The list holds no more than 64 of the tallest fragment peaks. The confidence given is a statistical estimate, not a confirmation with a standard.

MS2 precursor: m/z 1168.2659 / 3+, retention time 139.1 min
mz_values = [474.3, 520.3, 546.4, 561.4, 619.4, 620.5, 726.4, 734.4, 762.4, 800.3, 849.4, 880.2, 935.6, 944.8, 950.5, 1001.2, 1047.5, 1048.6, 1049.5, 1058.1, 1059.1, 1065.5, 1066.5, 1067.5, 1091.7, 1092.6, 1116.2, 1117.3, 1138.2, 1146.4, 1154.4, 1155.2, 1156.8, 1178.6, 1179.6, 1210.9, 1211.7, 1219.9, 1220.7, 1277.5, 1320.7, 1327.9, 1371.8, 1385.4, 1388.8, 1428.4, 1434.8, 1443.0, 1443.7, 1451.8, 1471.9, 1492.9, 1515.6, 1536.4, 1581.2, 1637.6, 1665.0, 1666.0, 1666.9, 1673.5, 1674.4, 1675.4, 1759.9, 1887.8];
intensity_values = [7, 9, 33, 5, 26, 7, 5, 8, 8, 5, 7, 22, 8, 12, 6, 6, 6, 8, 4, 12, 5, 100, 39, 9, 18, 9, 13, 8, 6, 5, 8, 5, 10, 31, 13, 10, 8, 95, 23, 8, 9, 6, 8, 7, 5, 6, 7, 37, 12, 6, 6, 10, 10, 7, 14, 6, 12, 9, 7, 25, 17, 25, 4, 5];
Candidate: [TMT6plex]-LMSSNSTDLPLNIEC[Carbamidomethyl]FMNDK[TMT6plex]DVSGK[TMT6plex]
Probability: 99%
Modified residues: a TMT 6/10/11-plex tag on the N-terminus, carbamidomethylation on C15, a TMT 6/10/11-plex tag on K20 and a TMT 6/10/11-plex tag on K25 | Precursor mass error: -0.1 ppm | Cleavages seen: 19 of 24 | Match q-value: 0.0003 | Protein: Heat shock protein 105 kDa (HSPH1, Q92598) | Position in protein: 276-300 | Neutral mass: 3501.776 Da
Fragment annotation: b8+ 1065.5, y17++ 1219.9, b8+ iso1 1066.5, b21++ 1443.0, y6++ 546.4, b9+ 1178.6, y4+ 619.4, y11++ 880.2, y6+ 1091.7, y24++ 1581.2, b9+ iso1 1179.6, y14++ 1058.1, y12++ 944.8, y23++ 1515.6, y8+ 1320.7, y6+ iso1 1092.6, y3+ 520.3, b5+ 762.4, y12-H2O++ 935.6, y18++ 1277.5, y5+ 734.4, b6+ 849.4, y4+ iso1 620.5, y9-NH3+ 1434.8, b20++ 1385.4, b2+ 474.3, y19++ 1327.9, y9+ 1451.8, y22++ 1471.9, b7+ 950.5, y13++ 1001.2, y21++ 1428.4, b8-H2O+ 1047.5, b3+ 561.4, y9++ 726.4, b11+ 1388.8

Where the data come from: The sample under study is from Homo sapiens. Experimental condition: fraction: 18. Enzyme used for proteolysis: trypsin. The instrument was Orbitrap Fusion Lumos, and the fragmentation method was CID. Fragment tolerance: 0.5 m/z.